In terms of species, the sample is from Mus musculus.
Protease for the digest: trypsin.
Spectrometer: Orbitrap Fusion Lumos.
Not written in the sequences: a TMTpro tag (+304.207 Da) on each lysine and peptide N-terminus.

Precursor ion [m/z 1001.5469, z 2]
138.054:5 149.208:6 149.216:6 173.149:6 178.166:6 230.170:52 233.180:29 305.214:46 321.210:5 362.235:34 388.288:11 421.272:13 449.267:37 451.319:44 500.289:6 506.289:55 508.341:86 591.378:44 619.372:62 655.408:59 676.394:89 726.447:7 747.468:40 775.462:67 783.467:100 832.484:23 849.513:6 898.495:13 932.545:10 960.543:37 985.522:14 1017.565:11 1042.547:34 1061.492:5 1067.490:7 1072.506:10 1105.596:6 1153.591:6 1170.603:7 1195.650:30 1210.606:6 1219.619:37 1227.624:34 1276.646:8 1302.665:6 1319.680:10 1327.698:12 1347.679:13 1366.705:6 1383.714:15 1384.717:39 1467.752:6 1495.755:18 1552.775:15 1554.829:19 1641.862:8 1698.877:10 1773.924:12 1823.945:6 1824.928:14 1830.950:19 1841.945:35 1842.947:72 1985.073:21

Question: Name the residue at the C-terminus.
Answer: Lysine, i.e. K.

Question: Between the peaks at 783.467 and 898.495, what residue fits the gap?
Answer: The gap is 115.028, which matches aspartate (D), residue mass 115.027.

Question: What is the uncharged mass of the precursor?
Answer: The m/z less the proton mass (1.00728), all multiplied by 2, is 2001.079 Da.

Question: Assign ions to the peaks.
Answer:
ion	m/z
y1 +K	451.32
y2 +G	508.34
y3 +F	655.41
y4 +A	726.45
y5 +G	783.47
y6 +D	898.50
y7 +S	985.52
y8 +G	1042.55
y9 +Q	1170.60
y10 +G	1227.62
y12 +GV	1383.71
b1 +G	362.24
b2 +S	449.27
b3 +G	506.29
b4 +L	619.37
b5 +G	676.39
b6 +V	775.46
b7 +G	832.48
b8 +Q	960.54
b9 +G	1017.57
b11 +SD	1219.62
b12 +G	1276.65
b13 +A	1347.68
y10-NH3	1210.61
a2	421.27
a4	591.38
a6	747.47
a8	932.55
a13	1319.68
cleaved tag	305.21

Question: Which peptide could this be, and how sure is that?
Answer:
* GSGLGVGQGSDGAFGK (99%)

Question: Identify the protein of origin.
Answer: KPRP N-terminal and LCE C-terminal like protein (Kplce, G5E8Z3), residues 17 to 32.

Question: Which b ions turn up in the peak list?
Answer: b1, b2, b3, b4, b5, b6, b7, b8, b9, b11, b12 and b13.

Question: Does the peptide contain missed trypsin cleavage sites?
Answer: None present.